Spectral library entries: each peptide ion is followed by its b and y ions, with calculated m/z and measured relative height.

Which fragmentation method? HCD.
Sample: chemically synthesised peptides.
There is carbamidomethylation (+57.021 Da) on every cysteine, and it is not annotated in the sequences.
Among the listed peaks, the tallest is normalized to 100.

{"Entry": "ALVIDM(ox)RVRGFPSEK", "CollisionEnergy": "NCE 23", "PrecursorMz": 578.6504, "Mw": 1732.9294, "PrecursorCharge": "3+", "mass": [147.113, 185.128, 276.155, 284.197, 460.240, 512.308, 611.822, 637.856, 659.343, 669.335, 725.877, 729.898, 775.411, 794.419, 831.953], "I": [30, 24, 2, 13, 2, 10, 58, 13, 6, 9, 23, 22, 43, 100, 3], "annotation": ["y1", "b2", "y2", "b3", "y4", "b5", "y10++", "b11++", "b6", "y11++", "y12++", "b13++", "y13++", "b14++", "y14++"]}

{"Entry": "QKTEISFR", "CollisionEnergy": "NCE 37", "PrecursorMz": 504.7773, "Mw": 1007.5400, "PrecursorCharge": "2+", "mass": [175.119, 322.187, 409.219, 487.251, 522.303, 651.346, 752.394, 880.489], "I": [100, 5, 16, 4, 13, 17, 40, 12], "annotation": ["y1", "y2", "y3", "b4", "y4", "y5", "y6", "y7"]}

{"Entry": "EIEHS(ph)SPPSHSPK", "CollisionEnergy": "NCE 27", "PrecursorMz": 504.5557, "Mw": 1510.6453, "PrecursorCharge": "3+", "mass": [147.113, 243.134, 244.166, 326.674, 331.198, 375.201, 382.137, 418.717, 468.257, 555.289, 570.745, 635.267, 652.341, 683.277, 749.394, 763.266], "I": [11, 9, 17, 8, 24, 63, 7, 18, 11, 30, 18, 21, 100, 14, 15, 17], "annotation": ["y1", "b2", "y2", "y6++", "y3", "y7++", "b6++", "y8++", "y4", "y5", "y10++", "y11++", "y6", "b12++", "y7", "b6"]}

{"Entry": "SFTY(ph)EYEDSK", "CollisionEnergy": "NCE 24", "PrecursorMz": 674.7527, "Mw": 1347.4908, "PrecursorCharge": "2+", "mass": [147.113, 234.145, 235.108, 336.155, 349.172, 478.214, 557.702, 579.185, 631.237, 641.278, 708.228, 770.320, 871.291, 1000.334, 1013.350, 1114.398], "I": [6, 19, 36, 11, 12, 9, 95, 4, 23, 16, 4, 17, 2, 2, 37, 100], "annotation": ["y1", "y2", "b2", "b3", "y3", "y4", "y8++", "b4", "y9++", "y5", "b5", "y6", "b6", "b7", "y7", "y8"]}

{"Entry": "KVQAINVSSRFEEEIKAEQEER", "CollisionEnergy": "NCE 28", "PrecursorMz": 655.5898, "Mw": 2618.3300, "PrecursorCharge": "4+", "mass": [304.162, 445.222, 501.764, 561.263, 690.305, 731.698, 755.377, 761.342, 798.063, 809.415, 831.086, 865.957, 889.437], "I": [33, 33, 50, 17, 33, 17, 33, 67, 100, 83, 67, 33, 17], "annotation": ["y2", "y7++", "y8++", "y4", "y5", "y18+++", "y19+++", "y6", "y20+++", "b14++", "y21+++", "b15++", "y7"]}